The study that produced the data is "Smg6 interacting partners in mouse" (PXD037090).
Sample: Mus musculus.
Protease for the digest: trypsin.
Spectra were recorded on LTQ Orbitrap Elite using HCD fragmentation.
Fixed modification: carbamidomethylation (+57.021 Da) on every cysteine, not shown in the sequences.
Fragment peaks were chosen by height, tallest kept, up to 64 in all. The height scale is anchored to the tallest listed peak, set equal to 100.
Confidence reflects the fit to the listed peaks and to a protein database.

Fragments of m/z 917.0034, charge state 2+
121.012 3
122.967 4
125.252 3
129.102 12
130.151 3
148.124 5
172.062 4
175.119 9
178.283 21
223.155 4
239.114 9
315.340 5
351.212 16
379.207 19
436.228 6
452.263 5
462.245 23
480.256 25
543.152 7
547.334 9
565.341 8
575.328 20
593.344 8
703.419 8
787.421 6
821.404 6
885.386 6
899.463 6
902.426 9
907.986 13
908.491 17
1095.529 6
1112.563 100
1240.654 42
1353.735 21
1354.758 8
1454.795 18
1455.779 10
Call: AGIHTIKPIAGNQEVER
Conf.: 0.90
Chemical formula: C79H133N25O25
Calculated mass: 1831.9904 Da
Mass error: +1.0 ppm
Bond coverage: 6 of 16
Identified fragments: y1 175.119, int HT 239.114, a4 351.212, b4 379.207, a5 452.263, b5-H2O 462.245, b5 480.256, a6 565.341, b6-H2O 575.328, b6 593.344, b7-H2O 703.419, y14-H2O(2+) 787.421, y8 902.426, precursor-H2O(2+) 907.986, precursor-NH3(2+) 908.491, y10-NH3 1095.529, y10 1112.563, y11 1240.654, y12 1353.735, y13 1454.795